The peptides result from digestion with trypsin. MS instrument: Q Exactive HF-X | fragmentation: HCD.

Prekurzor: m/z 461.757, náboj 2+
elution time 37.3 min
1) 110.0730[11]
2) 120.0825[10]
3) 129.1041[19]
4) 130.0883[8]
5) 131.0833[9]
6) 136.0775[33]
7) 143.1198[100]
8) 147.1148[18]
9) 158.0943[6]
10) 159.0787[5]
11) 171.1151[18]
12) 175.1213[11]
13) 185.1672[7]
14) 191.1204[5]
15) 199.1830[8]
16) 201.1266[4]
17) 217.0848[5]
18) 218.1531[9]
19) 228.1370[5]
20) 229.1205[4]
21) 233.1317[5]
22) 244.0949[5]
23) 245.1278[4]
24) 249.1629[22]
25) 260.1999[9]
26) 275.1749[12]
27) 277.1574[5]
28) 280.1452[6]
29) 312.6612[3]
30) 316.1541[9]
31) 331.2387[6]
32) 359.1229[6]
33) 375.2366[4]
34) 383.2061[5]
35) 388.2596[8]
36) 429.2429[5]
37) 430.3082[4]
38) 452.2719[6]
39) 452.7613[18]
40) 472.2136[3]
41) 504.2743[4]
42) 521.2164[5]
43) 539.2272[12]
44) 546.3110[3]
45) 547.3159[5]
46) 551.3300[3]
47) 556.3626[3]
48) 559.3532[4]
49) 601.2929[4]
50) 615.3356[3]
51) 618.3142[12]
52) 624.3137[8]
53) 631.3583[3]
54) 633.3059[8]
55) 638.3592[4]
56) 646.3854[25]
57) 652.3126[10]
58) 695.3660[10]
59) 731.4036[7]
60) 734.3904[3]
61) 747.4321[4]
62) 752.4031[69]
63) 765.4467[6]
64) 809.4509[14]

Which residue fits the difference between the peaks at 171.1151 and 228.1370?
Here the gap is 57.0219, a match for glycine (G) with its residue mass of 57.0215.

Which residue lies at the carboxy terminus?
Lysine, symbol K.

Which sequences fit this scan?
GIGGSYLGAK
Probability correct: 0.99

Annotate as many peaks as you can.
y(1) (147.1148) | y(2) (218.1531) | y(3) (275.1749) | y(4) (388.2596) | y(5) (551.3300) | y(6) (638.3592) | y(8) (752.4031) | b(2) (171.1151) | b(3) (228.1370) | y(1)-H2O (129.1041) | y(1)-NH3 (130.0883) | y(2)-NH3 (201.1266) | y(8)-H2O (734.3904) | a(2) (143.1198) | internal YL-CO (249.1629) | internal YL (277.1574) | imm(Y) (136.0775)

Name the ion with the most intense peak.
Peak m/z 143.1198 -> a(2): the first 2 residues (GI), charge 1+, minus CO.